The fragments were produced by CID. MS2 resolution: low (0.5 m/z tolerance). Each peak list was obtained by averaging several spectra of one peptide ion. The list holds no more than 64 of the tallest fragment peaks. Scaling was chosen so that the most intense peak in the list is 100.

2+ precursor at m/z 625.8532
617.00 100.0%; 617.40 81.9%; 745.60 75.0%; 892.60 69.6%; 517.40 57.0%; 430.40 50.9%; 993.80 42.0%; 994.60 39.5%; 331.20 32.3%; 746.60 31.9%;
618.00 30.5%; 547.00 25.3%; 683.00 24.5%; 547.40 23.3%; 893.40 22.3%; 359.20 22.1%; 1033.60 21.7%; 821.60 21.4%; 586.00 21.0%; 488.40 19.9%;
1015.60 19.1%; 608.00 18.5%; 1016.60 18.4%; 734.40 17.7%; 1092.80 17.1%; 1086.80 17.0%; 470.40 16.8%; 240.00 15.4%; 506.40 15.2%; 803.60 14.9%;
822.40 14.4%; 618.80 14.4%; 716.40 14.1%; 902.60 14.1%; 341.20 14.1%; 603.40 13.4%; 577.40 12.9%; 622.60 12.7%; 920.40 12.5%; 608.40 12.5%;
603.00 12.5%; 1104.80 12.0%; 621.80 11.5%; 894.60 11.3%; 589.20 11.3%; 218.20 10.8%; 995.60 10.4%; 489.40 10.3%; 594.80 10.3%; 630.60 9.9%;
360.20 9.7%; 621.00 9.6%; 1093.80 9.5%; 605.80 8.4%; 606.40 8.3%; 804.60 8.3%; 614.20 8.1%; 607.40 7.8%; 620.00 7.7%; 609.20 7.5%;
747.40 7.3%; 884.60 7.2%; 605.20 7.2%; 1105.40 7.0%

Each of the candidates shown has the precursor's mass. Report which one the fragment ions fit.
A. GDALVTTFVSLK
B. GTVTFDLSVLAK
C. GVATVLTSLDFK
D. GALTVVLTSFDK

It is B, GTVTFDLSVLAK. Matched b and y fragment ions: 2 for A, 18 for B, 3 for C and 1 for D.

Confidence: 0.99
Labelled peaks:
ion	m/z
y2	218.20
y3	331.20
b4-H2O	341.20
b4	359.20
y4	430.40
b5-H2O	488.40
b5	506.40
y5	517.40
y10++	547.00
b6-H2O	603.40
precursor-H2O++	617.00
y6	630.60
b7-H2O	716.40
b7	734.40
y7	745.60
y7 13C	746.60
b8-H2O	803.60
b8-H2O 13C	804.60
b8	821.60
b8 13C	822.40
y8	892.60
y8 13C	893.40
b9-H2O	902.60
b9	920.40
y9	993.80
b10-H2O	1015.60
b10	1033.60
b11-H2O	1086.80
y10	1092.80
y10 13C	1093.80
b11	1104.80